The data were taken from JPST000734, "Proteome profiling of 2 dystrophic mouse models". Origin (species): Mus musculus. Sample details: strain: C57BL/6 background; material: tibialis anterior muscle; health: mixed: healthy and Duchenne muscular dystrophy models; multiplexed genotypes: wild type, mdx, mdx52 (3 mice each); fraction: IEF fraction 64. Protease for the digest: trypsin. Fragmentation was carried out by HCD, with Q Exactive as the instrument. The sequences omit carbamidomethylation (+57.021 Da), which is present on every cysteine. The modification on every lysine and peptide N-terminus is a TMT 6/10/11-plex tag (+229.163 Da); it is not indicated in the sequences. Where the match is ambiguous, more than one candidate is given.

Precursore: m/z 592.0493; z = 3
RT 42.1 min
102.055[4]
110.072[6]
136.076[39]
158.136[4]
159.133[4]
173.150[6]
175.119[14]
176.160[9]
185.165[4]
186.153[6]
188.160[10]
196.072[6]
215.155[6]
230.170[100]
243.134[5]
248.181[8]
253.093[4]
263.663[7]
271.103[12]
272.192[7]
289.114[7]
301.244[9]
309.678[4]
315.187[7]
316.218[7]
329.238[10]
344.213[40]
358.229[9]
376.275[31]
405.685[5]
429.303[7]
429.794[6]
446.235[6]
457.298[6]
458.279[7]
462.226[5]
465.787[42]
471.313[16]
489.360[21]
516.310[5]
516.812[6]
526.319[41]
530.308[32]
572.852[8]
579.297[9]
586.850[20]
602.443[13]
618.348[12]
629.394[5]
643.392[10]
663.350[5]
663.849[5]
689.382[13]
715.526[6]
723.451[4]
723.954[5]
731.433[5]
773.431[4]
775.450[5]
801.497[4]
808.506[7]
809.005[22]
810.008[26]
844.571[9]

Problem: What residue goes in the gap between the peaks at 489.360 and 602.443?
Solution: A gap of 113.083 fits leucine or isoleucine (L/I), residue mass 113.084.

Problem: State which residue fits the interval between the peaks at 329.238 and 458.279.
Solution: The gap amounts to 129.041; the matching residue is glutamate (E) at residue mass 129.043.

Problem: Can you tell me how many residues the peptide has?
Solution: Its length is 9 residues.

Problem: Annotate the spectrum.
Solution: y1 +K (376.275); y2 +L (489.360); y3 +I (602.443); y4 +I (715.526); y5 +E (844.571); y8(2+) +EKD (723.451); b1 +V (329.238); b2 +E (458.279); b4(2+) +KD (465.787); b5(2+) +E (530.308); b6(2+) +I (586.850); b7(2+) +I (643.392); a1 (301.244); E immonium (102.055); intact tag (230.170); y8(2+) 13C (723.954)

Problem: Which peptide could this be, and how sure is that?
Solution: VEKDEIILK
Conf.: secure

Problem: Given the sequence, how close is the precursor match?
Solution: Against the calculated m/z of 592.0480, the error is +2.3 ppm.

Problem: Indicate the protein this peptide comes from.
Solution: Titin (Ttn, A2ASS6), residues 13464 to 13472.

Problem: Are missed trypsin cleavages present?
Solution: Cleavage did not occur after K3; the total is 1.